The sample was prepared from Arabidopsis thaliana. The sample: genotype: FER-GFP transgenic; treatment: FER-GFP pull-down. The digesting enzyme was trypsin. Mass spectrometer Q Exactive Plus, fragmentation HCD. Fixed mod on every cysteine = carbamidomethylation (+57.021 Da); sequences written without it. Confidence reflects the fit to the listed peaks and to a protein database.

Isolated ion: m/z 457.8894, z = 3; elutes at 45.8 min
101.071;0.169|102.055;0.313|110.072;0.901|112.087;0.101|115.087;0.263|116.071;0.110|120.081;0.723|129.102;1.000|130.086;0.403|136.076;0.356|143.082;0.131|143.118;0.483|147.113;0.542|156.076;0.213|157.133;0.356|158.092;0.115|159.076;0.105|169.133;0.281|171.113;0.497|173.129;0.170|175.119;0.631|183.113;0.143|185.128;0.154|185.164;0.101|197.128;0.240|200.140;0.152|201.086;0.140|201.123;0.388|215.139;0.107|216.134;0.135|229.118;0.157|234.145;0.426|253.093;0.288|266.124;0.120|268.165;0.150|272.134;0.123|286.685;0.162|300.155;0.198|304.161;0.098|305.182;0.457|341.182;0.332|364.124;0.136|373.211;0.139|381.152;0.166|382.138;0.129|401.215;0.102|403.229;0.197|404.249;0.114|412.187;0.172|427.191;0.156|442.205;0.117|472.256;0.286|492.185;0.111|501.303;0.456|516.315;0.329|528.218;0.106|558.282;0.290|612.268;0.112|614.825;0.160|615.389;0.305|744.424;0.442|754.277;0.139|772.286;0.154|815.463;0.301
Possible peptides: {"VEDHQFDPVASK": "99%"}
Monoisotopic mass: 1370.6466 Da
Precursor mass error: -0.2 ppm
Matched intensity: 43%
Bond coverage: 6 of 11
Neutral mass: 1370.646 Da
Peptide ends: one end was not made by the enzyme
Order not shown by the fragments: V1-E2, D3-D7
Fragment matches:
m/z 101.071: imm(Q)
m/z 102.055: imm(E)
m/z 110.072: imm(H)
m/z 120.081: imm(F)
m/z 129.102: y1-H2O
m/z 130.086: y1-NH3
m/z 147.113: y1
m/z 201.123: a2
m/z 216.134: y2-H2O
m/z 229.118: b2
m/z 234.145: y2
m/z 268.165: internal PVA
m/z 300.155: y6-NH3(2+)
m/z 305.182: y3
m/z 364.124: internal EDH-H2O
m/z 381.152: internal DHQ
m/z 382.138: internal EDH
m/z 404.249: y4
m/z 501.303: y5
m/z 528.218: internal DHQF